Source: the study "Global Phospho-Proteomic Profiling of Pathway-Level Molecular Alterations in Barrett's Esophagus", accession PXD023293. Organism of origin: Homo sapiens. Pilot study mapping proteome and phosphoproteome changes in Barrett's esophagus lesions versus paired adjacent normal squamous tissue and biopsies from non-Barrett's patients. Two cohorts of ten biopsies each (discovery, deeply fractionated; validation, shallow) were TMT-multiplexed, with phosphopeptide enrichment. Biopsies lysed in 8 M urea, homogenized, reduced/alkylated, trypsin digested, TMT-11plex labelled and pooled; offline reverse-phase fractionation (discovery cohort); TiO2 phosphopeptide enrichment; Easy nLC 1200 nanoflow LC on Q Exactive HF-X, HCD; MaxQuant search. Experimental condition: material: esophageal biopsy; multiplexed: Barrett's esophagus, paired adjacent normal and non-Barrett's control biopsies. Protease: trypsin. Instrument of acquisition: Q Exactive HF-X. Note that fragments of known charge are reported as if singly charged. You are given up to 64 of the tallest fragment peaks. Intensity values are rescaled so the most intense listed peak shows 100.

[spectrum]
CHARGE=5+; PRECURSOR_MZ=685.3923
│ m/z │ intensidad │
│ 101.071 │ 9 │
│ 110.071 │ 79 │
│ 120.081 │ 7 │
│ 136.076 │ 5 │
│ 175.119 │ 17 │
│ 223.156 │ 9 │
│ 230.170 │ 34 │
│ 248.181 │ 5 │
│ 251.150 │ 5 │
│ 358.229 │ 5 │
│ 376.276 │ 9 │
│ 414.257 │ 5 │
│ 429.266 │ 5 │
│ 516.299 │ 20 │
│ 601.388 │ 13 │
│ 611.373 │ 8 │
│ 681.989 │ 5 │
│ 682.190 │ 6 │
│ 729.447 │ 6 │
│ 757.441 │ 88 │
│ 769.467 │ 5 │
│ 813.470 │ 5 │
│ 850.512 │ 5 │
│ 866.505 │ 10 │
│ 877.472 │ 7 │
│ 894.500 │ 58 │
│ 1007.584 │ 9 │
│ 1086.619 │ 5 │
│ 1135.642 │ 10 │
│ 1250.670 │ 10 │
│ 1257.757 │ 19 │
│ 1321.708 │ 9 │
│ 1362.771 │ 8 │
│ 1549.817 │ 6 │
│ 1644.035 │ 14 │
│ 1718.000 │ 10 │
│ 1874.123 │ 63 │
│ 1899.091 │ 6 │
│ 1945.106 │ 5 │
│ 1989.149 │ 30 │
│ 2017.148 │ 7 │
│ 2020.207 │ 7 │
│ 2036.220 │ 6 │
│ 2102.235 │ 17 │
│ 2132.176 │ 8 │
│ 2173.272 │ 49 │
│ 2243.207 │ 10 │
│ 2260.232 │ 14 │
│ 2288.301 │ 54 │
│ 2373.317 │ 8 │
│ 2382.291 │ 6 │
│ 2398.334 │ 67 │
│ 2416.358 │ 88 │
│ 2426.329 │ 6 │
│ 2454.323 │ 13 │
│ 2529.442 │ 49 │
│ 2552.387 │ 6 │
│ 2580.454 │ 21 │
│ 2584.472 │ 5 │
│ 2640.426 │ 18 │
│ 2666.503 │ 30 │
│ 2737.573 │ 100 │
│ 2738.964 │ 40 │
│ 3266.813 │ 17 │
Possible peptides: {"(+229.16)-QASIQHIQN(+0.98)AIDTEK(+229.16)SQQALVQK(+229.16)R": "98%"}
Chemical formula: C139[13C]12H255N40[15N]3O46
Error: +0.0 ppm
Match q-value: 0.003
Organism: Homo sapiens
What each peak is: b5 = 757.441; y17 = 2416.358; immonium H = 110.071; y17-18 = 2398.334; y12 = 1874.123; b6 = 894.500; y16 = 2288.301; y18 = 2529.442; y15 = 2173.272; whole tag = 230.170; y19 = 2666.503; y13 = 1989.149; b3 = 516.299; y1 = 175.119; y14 = 2102.235; y10 = 1644.035; b8 = 1135.642; b9 = 1250.670; a6 = 866.505; immonium Q = 101.071; int HI-28 = 223.156; b7 = 1007.584; b10 = 1321.708; b4-18 = 611.373; b6-17 = 877.472; a5 = 729.447; precursor-17(5+) M+1 = 682.190; b12 = 1549.817; int HI = 251.150; b2 = 429.266; precursor-17(5+) = 681.989; b1 = 358.229